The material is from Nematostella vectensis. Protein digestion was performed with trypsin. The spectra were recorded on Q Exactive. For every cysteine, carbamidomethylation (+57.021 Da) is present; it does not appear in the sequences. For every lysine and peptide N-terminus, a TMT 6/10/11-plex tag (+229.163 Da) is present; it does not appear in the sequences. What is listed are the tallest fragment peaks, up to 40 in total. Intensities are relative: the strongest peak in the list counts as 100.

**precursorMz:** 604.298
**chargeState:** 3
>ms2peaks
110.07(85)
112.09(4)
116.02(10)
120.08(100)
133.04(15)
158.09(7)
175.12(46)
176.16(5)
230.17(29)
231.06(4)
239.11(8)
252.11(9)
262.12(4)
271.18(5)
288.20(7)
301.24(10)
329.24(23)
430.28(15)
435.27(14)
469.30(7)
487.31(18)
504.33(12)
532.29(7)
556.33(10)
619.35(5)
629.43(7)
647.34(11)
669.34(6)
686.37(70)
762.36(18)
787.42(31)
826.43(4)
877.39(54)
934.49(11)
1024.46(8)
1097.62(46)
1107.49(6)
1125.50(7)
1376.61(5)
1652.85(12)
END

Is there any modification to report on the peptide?
None to report.

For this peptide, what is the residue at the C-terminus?
It is arginine (R).

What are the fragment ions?
110.07 imm H | 112.09 imm R-NH3 | 120.08 imm F | 133.04 imm C(cam) | 158.09 y1-NH3 | 175.12 y1 | 230.17 cleaved tag | 231.06 internal-DD | 239.11 internal-TH | 252.11 internal-HN | 262.12 internal-NF | 271.18 y2-NH3 | 288.20 y2 | 301.24 a1 | 329.24 b1 | 430.28 b2 | 435.27 y3 | 469.30 b3-H2O | 487.31 b3 | 532.29 y4-NH3 | 619.35 a4 | 647.34 b4 | 669.34 y5-NH3 | 686.37 y5 | 762.36 b5 | 787.42 y6 | 877.39 b6 | 934.49 y7 | 1024.46 b7 | 1107.49 b8-H2O | 1125.50 b8 | 1376.61 b10

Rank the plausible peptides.
VTGCDDFTHNFLR
Posterior probability: 99%

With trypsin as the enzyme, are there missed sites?
No.

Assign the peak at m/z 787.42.
You are looking at y6 at m/z 787.42, which corresponds to the last 6 residues (THNFLR), charge 1+.

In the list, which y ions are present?
y1, y2, y3, y5, y6 and y7.